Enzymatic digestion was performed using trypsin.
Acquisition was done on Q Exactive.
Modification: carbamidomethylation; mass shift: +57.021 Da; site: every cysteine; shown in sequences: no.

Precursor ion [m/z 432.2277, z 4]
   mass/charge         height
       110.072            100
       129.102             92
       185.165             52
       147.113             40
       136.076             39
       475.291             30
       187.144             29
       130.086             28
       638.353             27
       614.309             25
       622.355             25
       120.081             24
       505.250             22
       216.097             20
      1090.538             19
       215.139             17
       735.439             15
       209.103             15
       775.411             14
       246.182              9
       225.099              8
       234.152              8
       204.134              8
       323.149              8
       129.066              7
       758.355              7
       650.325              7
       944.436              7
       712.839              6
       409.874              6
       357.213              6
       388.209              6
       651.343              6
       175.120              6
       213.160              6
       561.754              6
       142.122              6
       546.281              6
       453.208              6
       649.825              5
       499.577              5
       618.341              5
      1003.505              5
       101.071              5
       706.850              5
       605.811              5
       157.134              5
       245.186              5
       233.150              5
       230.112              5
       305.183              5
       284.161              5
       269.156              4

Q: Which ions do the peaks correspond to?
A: y1 (147.113) | y2 (246.182) | y4 (475.291) | y5 (638.353) | y6 (775.411) | y6 2+ (388.209) | y8 (1003.505) | y9 (1090.538) | y10 2+ (614.309) | y10 3+ (409.874) | y11 2+ (649.825) | y12 2+ (706.850) | y13 3+ (505.250) | b2 (213.160) | y1-H2O (129.102) | y1-NH3 (130.086) | y3-NH3 (357.213) | b6-H2O (618.341) | a2 (185.165) | int. LT-CO (187.144) | int. AH (209.103) | int. LT (215.139) | int. TN (216.097) | int. HS (225.099) | int. TQ (230.112) | int. NAH (323.149) | int. HSVE (453.208) | Q immonium (101.071) | H immonium (110.072) | Y immonium (136.076) | y11 2+ M+1 (650.325)

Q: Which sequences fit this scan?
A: VLTNAHSVEHYTQVK, 0.99